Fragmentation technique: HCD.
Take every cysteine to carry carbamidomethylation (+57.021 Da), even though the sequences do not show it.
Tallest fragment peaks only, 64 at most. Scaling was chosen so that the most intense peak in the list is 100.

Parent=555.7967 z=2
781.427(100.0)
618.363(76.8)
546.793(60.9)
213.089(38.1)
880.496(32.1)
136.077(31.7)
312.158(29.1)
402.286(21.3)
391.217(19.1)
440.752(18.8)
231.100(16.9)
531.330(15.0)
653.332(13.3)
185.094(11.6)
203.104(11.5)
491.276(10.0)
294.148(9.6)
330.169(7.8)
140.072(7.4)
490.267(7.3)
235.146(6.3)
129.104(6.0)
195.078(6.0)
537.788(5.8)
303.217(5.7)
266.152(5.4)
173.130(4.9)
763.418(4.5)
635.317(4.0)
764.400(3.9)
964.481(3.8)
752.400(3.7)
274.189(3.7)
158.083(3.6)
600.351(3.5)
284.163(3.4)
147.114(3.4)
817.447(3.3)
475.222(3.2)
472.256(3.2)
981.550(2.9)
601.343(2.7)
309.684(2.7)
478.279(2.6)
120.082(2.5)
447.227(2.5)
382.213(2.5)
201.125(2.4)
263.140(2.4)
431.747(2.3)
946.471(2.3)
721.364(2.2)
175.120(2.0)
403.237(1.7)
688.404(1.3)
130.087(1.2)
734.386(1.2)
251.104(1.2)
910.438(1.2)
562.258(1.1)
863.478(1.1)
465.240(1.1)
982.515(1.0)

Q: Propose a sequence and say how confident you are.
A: ETVYSEVRK (firm, 99%)

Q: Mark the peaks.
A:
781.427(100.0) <y(6)>
618.363(76.8) <y(5)>
546.793(60.9) <parent-H2O++>
213.089(38.1) <b(2)-H2O>
880.496(32.1) <y(7)>
136.077(31.7) <imm(Y)>
312.158(29.1) <b(3)-H2O>
402.286(21.3) <y(3)>
391.217(19.1) <y(6)++>
440.752(18.8) <y(7)++>
231.100(16.9) <b(2)>
531.330(15.0) <y(4)>
653.332(13.3) <unknown>
185.094(11.6) <unknown>
203.104(11.5) <a(2)>
491.276(10.0) <y(8)++>
294.148(9.6) <unknown>
330.169(7.8) <b(3)>
140.072(7.4) <unknown>
490.267(7.3) <unknown>
235.146(6.3) <internal VY-CO>
129.104(6.0) <y(1)-H2O>
195.078(6.0) <unknown>
537.788(5.8) <unknown>
303.217(5.7) <y(2)>
266.152(5.4) <unknown>
173.130(4.9) <internal TV-CO>
763.418(4.5) <y(6)-H2O>
635.317(4.0) <unknown>
764.400(3.9) <y(6)-NH3>
964.481(3.8) <b(8)>
752.400(3.7) <unknown>
274.189(3.7) <unknown>
158.083(3.6) <unknown>
600.351(3.5) <y(5)-H2O>
284.163(3.4) <unknown>
147.114(3.4) <y(1)>
817.447(3.3) <unknown>
475.222(3.2) <b(4)-H2O>
472.256(3.2) <internal SEVR>
981.550(2.9) <y(8)>
601.343(2.7) <unknown>
309.684(2.7) <y(5)++>
478.279(2.6) <unknown>
120.082(2.5) <unknown>
447.227(2.5) <unknown>
382.213(2.5) <y(6)-H2O++>
201.125(2.4) <internal TV>
263.140(2.4) <internal VY>
431.747(2.3) <y(7)-H2O++>
946.471(2.3) <b(8)-H2O>
721.364(2.2) <unknown>
175.120(2.0) <unknown>
403.237(1.7) <unknown>
688.404(1.3) <unknown>
130.087(1.2) <y(1)-NH3>
734.386(1.2) <unknown>
251.104(1.2) <internal YS>
910.438(1.2) <unknown>
562.258(1.1) <b(5)-H2O>
863.478(1.1) <unknown>
465.240(1.1) <unknown>
982.515(1.0) <unknown>

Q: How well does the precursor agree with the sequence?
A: The m/z calculates to 555.7931, so the error is +6.4 ppm.